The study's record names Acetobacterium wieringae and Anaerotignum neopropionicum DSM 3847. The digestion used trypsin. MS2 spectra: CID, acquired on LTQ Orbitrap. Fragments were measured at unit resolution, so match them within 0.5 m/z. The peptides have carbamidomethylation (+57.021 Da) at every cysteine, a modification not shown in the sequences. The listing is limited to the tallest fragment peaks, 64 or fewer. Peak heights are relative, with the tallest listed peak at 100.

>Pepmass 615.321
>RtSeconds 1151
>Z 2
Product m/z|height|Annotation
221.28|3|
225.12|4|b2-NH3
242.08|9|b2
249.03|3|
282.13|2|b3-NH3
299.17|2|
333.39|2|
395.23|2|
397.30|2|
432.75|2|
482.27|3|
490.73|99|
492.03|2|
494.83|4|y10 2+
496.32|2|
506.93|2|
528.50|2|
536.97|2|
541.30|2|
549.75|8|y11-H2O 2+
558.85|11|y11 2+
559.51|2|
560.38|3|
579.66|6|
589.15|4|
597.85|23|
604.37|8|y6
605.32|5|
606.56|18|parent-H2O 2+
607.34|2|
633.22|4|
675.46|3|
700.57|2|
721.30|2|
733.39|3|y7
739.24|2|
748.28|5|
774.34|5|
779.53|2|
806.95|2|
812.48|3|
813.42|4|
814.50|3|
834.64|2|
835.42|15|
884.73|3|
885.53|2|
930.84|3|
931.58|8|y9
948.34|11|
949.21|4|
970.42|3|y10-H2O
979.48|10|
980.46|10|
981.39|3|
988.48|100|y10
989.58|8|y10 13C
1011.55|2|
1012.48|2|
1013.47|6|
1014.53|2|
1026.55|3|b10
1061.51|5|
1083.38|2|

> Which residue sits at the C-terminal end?
K (lysine).

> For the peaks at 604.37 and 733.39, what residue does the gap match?
The interval measures 129.02 and matches glutamate (E), residue mass 129.04.

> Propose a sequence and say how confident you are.
IQGPTELGTEGK
Match confidence: 99%
Alternatives: none

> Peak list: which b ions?
b2 and b10.

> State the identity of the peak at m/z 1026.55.
m/z 1026.55 is b10: the first 10 residues (IQGPTELGTE), charge 1+.